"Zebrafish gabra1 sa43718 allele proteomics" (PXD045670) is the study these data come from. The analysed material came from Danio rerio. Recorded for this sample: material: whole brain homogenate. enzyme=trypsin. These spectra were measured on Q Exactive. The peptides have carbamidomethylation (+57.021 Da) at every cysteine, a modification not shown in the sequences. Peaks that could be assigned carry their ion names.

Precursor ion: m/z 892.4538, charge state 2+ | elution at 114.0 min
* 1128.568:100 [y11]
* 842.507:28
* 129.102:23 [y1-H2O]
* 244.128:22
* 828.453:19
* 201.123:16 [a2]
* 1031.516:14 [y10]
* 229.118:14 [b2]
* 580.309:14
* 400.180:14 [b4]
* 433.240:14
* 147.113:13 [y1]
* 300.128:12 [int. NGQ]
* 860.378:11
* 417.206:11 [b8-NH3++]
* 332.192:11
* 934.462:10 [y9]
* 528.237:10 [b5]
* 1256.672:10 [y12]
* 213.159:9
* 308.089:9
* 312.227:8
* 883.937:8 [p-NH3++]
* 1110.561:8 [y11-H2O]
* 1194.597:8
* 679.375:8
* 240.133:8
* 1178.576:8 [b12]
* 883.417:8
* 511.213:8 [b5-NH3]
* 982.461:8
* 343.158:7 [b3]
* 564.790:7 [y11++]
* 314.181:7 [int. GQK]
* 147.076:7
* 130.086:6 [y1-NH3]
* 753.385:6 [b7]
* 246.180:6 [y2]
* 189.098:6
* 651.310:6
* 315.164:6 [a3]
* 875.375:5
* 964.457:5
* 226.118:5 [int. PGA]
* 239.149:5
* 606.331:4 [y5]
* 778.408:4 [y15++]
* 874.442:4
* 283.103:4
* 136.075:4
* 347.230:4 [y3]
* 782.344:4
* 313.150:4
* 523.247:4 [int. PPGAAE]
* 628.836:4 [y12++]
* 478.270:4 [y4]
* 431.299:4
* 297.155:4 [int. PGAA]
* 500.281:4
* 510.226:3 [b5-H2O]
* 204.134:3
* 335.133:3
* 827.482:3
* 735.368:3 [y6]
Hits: {"DLNGQKPPGAAEQMTVK": "99%"}
Chemical formula: C75H126N22O26S | Calculated mass: 1782.8934 Da | Precursor error: -0.2 ppm | Intensity explained: 59% | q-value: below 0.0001